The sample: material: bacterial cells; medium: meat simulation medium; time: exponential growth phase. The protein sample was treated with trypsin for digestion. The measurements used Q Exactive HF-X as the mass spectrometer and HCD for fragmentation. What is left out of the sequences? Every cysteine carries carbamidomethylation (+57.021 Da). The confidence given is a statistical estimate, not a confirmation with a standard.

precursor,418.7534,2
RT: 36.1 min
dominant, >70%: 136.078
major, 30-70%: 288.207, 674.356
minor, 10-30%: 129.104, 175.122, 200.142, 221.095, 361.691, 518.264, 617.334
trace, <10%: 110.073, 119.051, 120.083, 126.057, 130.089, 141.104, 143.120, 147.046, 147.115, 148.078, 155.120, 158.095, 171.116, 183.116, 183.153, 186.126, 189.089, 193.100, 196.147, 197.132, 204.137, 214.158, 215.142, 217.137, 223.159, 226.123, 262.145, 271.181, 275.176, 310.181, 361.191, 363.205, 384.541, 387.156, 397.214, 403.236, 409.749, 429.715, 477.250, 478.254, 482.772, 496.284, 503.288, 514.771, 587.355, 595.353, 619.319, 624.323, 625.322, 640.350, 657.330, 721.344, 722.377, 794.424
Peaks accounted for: 129.10 y1-H2O, 130.09 y1-NH3, 136.08 immonium Y, 147.12 y1, 214.16 a2, 310.18 y2, 397.21 y3, 409.75 prec-H2O 2+, 496.28 y4, 595.35 y5
Possible sequences:
#1 QLVVSYK (confidence 0.95)
Modifications: none; Formula: C39H65N9O11; Monoisotopic mass: 835.4804 Da; Precursor error: +14.2 ppm; Matched intensity: 30%; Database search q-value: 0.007; Protein's organism: Brochothrix thermosphacta; Residues the ladder does not order: Q1-L2